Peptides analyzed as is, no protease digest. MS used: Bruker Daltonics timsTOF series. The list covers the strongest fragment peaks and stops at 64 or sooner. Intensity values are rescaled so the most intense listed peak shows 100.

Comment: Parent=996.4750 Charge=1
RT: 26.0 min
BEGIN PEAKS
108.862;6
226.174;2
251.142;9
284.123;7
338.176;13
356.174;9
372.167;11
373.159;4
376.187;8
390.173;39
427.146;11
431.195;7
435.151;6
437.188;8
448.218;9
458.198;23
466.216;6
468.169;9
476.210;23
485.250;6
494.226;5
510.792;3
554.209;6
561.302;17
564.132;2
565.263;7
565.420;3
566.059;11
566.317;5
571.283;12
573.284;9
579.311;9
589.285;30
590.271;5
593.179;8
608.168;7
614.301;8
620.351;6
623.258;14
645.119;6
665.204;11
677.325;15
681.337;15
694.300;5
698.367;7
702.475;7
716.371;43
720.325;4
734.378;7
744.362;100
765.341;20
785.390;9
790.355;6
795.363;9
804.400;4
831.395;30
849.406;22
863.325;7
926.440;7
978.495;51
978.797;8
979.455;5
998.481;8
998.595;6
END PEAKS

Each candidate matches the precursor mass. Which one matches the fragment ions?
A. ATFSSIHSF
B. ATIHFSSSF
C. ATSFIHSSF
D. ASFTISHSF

A (ATFSSIHSF). Totals of matched b and y ions: 6 for A, 2 for B, 3 for C and 4 for D.

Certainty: confident
Peak labels:
- 338.18: int SIH
- 372.17: y3-H2O+
- 390.17: y3+
- 476.21: b5-H2O+
- 485.25: y4-H2O+
- 494.23: b5+
- 589.29: b6-H2O+
- 590.27: y5+
- 677.33: y6+
- 716.37: a7+
- 744.36: b7+
- 831.40: b8+
- 979.46: p-NH3+